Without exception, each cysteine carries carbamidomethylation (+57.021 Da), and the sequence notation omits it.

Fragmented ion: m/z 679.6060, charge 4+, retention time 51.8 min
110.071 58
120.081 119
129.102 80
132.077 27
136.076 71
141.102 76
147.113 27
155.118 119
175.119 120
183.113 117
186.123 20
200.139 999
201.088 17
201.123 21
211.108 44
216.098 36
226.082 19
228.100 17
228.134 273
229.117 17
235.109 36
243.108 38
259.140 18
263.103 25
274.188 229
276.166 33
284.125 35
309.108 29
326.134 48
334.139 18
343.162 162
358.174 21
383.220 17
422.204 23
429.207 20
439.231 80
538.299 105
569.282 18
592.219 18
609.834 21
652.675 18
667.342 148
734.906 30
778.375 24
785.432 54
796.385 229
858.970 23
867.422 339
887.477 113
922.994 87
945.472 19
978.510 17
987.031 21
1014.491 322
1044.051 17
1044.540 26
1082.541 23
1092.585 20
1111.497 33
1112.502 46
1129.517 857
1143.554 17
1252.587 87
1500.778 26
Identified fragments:
imm. H	110.071
imm. F	120.081
imm. Y	136.076
y_1	175.119
b_3-18	228.100
y_2	274.188
y_11^2	609.834
y_13^2	734.906
y_14^2	785.432
y_15^2	858.970
y_16^2	887.477
y_17^2	922.994
y_18-17^2	978.510
y_18^2	987.031
y_19^2	1044.051
b_12-17	1129.517
Possible sequences:
* GSTNLGVNQAGFTLHSAIYAARPDVR 90%
Elemental formula: C118H187N37O37 | Error: +2.2 ppm | Explained intensity: 32% | Backbone bonds with an ion: 10 of 25 | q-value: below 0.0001 | Neutral mass: 2714.395 Da
Probable second peptide in the scan: NIDFAEEVYTR, 2+, precursor 678.83. Ions: b_2 228.134, y_2 276.166, b_3 343.162, y_3 439.231, y_4 538.299, y_5 667.342, y_6 796.385, y_7 867.422, y_8 1014.491

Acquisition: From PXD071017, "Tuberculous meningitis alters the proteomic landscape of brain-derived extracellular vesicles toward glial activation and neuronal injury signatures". Organism(s): Oryctolagus cuniculus. Enzyme: trypsin. Mass spectrometer used: Orbitrap Exploris 240.